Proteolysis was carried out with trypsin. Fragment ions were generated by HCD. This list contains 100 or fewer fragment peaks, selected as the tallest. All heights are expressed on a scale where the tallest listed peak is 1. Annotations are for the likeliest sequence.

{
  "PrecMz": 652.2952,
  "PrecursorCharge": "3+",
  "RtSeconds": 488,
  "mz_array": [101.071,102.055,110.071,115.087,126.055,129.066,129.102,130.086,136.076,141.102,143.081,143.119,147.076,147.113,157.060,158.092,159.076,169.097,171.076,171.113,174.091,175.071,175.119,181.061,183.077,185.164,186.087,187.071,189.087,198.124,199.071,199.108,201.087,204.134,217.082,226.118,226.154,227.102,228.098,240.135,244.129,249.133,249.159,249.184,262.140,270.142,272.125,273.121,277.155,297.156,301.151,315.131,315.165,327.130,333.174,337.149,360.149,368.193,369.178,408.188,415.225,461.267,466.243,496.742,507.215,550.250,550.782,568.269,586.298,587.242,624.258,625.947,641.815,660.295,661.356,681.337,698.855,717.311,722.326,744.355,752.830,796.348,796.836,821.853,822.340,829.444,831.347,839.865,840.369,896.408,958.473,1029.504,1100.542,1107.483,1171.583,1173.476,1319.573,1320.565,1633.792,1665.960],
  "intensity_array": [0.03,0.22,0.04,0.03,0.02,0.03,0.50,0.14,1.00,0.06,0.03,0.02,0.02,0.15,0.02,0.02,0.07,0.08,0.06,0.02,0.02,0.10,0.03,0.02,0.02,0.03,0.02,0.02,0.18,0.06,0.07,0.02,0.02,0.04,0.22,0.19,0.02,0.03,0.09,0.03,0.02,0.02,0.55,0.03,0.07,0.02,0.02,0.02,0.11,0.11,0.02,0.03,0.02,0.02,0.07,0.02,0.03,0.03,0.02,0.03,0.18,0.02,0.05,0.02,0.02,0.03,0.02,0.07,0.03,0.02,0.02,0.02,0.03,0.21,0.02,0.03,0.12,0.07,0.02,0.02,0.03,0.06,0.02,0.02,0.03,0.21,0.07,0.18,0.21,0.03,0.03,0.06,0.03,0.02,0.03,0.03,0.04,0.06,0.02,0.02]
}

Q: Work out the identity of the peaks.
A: 147.113 is y1 | 262.140 is y2 | 333.174 is y3 | 722.326 is y7 | 496.742 is y9++ | 1107.483 is y10 | 1319.573 is y12 | 660.295 is y12++ | 717.311 is y13++ | 752.830 is y14++ | 796.348 is y15++ | 839.865 is y16++ | 896.408 is y17++ | 277.155 is b2 | 129.102 is y1-H2O | 130.086 is y1-NH3 | 244.129 is y2-H2O | 315.165 is y3-H2O | 831.347 is b8-NH3 | 249.159 is a2 | 273.121 is internal SAN | 327.130 is internal NPN[+0.9840] | 360.149 is internal SSAN | 136.076 is Y immonium | 840.369 is y16++ isotope

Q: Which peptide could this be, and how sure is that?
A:
#1 YLSSANPN[+0.9840]DNRTSSNADK (prob. 95%)

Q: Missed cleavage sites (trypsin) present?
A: Yes, 1; the enzyme did not cut after R11.

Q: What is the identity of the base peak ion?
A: The m/z 136.076 peak is Y immonium, meaning the immonium ion of tyrosine.